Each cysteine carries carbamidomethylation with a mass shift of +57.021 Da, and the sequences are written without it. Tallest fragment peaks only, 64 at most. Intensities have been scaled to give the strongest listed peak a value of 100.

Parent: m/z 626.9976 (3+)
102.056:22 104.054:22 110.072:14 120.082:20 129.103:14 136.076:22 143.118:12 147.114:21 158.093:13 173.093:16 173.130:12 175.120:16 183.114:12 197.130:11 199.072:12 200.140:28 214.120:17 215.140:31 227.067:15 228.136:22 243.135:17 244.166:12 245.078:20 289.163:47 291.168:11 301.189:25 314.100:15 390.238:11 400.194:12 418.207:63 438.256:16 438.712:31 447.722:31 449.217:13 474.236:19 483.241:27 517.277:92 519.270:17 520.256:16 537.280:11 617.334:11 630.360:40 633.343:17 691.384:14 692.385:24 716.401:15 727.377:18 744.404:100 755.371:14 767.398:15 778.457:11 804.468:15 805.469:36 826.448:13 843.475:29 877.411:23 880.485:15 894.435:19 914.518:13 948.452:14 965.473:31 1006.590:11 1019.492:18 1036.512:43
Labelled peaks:
102.056	imm(E)
110.072	imm(H)
158.093	y1-NH3+
175.120	y1+
200.140	a2+
214.120	internal VN
215.140	internal LE-CO
227.067	internal ED-H2O
228.136	b2+
243.135	internal LE
245.078	internal ED
289.163	y3+
301.189	a3+
400.194	y4-H2O+
418.207	y4+
438.712	b8-H2O++
447.722	b8++
449.217	b4-NH3+
474.236	b9-H2O++
483.241	b9++
517.277	y5+
519.270	b5-H2O+
520.256	b5-NH3+
537.280	b5+
630.360	y6+
633.343	b6-NH3+
727.377	y7-NH3+
744.404	y7+
767.398	y15-NH3++
826.448	y8-NH3+
843.475	y8+
877.411	b8-NH3+
894.435	b8+
914.518	y9+
948.452	b9-NH3+
965.473	b9+
1019.492	b10-NH3+
1036.512	b10+
Sequence: QVTHALEDAAVNLVEGGR 0.99
Calculated mass: 1877.9595 Da; Intensity explained: 71%; Backbone bonds with an ion: 11 of 17; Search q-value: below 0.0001; Organism: Candida albicans; Residues whose order the peaks leave open: Q1-V2, T3-A5, L6-D8

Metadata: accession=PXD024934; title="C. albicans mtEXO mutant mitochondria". Origin (species): Candida albicans. Recorded for this sample: material: isolated mitochondria; extract: FASP trypsin digest. Protein cleavage by trypsin. The fragmentation method was HCD, and the measurements were made on LTQ Orbitrap Elite.